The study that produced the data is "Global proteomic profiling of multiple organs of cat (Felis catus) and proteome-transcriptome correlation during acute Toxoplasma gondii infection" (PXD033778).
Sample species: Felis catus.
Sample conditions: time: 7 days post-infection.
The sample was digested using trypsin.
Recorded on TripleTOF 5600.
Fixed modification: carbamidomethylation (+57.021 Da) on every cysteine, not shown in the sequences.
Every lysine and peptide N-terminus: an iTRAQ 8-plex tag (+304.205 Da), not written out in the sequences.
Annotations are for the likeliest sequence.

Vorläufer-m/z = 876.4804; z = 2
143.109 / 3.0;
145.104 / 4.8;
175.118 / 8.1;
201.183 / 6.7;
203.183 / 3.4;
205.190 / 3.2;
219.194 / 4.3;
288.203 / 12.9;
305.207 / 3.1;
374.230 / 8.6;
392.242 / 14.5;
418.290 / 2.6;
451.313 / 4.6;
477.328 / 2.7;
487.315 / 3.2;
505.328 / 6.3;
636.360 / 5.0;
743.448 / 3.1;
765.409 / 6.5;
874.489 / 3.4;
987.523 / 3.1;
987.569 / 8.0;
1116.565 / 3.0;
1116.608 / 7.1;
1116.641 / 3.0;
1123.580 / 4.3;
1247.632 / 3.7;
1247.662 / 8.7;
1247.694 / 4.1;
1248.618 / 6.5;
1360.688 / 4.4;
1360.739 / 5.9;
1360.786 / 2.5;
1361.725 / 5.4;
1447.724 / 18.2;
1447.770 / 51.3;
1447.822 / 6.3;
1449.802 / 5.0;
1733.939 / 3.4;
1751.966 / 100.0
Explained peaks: y1+ at 175.12; y2+ at 288.20; b1+ at 392.24; a2+ at 477.33; b2-H2O+ at 487.32; b2+ at 505.33; b3+ at 636.36; y6+ at 743.45; b4+ at 765.41; y7+ at 874.49; y8+ at 987.57; y9+ at 1116.61; b7+ at 1123.58; y10+ at 1247.66; y11+ at 1360.74; b10-NH3+ at 1447.77; precursor+ at 1751.97
Interpretation: SIMELMNVLELR [99%]
Mods: only the fixed ones
Molecular formula: C69[13C]7H134N19[15N]O22S2
Monoisotopic mass: 1750.9628 Da
Error: -9.5 ppm
Bond coverage: 9 of 11
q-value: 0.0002
From protein: Structural maintenance of chromosomes protein (SMC3, A0ABI7W0R9)
Taxon: Felis catus